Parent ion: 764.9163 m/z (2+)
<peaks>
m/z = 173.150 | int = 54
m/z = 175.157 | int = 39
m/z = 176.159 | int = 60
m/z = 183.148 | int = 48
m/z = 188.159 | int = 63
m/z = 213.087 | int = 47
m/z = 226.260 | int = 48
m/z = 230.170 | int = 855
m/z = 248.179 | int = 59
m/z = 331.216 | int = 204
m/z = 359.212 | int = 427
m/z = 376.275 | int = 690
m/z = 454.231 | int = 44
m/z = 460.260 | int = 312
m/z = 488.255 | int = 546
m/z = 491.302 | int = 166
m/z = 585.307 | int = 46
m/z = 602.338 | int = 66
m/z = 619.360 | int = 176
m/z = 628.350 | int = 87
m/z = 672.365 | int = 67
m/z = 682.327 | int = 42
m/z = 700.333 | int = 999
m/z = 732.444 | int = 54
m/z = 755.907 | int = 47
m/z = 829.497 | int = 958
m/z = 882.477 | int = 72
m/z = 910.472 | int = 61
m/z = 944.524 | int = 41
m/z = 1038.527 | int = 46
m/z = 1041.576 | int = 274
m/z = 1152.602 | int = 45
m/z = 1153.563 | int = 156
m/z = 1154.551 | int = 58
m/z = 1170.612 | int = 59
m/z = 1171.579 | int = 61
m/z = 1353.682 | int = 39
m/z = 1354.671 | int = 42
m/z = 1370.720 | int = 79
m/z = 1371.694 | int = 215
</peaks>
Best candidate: [TMT6plex]-EEPDPLQDK[TMT6plex]
Match probability: 99%
PTMs: a TMT 6/10/11-plex tag on the N-terminus and a TMT 6/10/11-plex tag on K9
Calculated mass: 1527.8186 Da
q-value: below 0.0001
Protein match: Protein FAM210A (FAM210A, Q96ND0)
Protein positions: 110-118
Observed mass: 1527.818 Da
Stretches of unproven order: none
Identified fragments: 213.09 (PD internal) | 230.17 (intact tag) | 331.22 (a1) | 359.21 (b1) | 376.28 (y1) | 454.23 (DPLQ internal) | 460.26 (a2) | 488.26 (b2) | 491.30 (y2) | 585.31 (b3) | 602.34 (y3-NH3) | 619.36 (y3) | 682.33 (b4-H2O) | 700.33 (b4) | 732.44 (y4) | 755.91 (precursor-H2O^2) | 829.50 (y5) | 882.48 (a6) | 910.47 (b6) | 944.52 (y6) | 1038.53 (b7) | 1041.58 (y7) | 1152.60 (y8-H2O) | 1153.56 (b8) | 1170.61 (y8)

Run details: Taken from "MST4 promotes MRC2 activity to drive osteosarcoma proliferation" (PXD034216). Origin (species): Homo sapiens. Conditions of this sample: strain: SaOS-2; material: osteosarcoma cells; tmt mix: MST4 overexpression and empty vector control, three replicates each. Digestion: trypsin. For these measurements the instrument was Orbitrap Fusion and fragmentation was done by HCD.